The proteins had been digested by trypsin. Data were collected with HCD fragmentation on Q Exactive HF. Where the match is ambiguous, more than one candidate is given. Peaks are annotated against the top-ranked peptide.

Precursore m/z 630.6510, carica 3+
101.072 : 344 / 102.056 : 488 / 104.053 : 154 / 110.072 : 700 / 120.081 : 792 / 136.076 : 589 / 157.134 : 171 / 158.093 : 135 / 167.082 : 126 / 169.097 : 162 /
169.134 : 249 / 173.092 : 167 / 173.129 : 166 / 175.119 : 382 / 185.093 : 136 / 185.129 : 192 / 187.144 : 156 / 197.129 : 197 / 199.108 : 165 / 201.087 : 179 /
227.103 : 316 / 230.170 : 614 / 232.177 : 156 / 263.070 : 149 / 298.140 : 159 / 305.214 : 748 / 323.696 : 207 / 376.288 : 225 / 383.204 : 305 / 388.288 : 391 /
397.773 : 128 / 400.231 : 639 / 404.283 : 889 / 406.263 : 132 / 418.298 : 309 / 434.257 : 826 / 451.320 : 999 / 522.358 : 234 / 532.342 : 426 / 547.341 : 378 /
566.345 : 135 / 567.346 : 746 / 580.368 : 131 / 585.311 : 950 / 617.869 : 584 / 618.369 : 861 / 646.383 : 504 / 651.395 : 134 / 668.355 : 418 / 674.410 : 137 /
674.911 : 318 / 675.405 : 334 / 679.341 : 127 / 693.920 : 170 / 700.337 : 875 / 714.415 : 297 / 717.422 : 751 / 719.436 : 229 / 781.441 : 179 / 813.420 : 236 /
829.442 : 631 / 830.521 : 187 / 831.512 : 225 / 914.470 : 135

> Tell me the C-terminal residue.
Arginine, written R.

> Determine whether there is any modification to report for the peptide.
Yes: a TMTpro tag on the N-terminus and oxidation on M5.

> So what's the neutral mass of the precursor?
Take the m/z, subtract 1.00728, multiply what remains by 3, and you get 1888.931 Da.

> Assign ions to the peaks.
  175.119 y1 +R
  400.231 y4 +PAG
  585.311 y6 +GQ
  700.337 y7 +D
  813.420 y8 +I
  914.470 y9 +T
  404.283 b1 +[TMTpro]-V
  567.346 b2 +Y
  714.415 b3 +F
  829.442 b4 +D
  158.093 y1-NH3
  383.204 y4-NH3
  376.288 a1
  101.072 imm(Q)
  104.053 imm(M)
  120.081 imm(F)
  136.076 imm(Y)
  305.214 cleaved tag

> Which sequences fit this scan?
[TMTpro]-VYFDM[Oxidation]TIDGQPAGR
Estimated confidence: 99%

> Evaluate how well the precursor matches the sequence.
The deviation from the calculated m/z of 630.6511 is -0.1 ppm.

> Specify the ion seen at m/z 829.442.
Identity of m/z 829.442: b4 - the first 4 residues (VYFD), charge 1+.

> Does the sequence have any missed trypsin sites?
No.

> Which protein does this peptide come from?
Peptidyl-prolyl cis-trans isomerase CYP18-3 (CYP18-3, P34790), residues 6 to 19.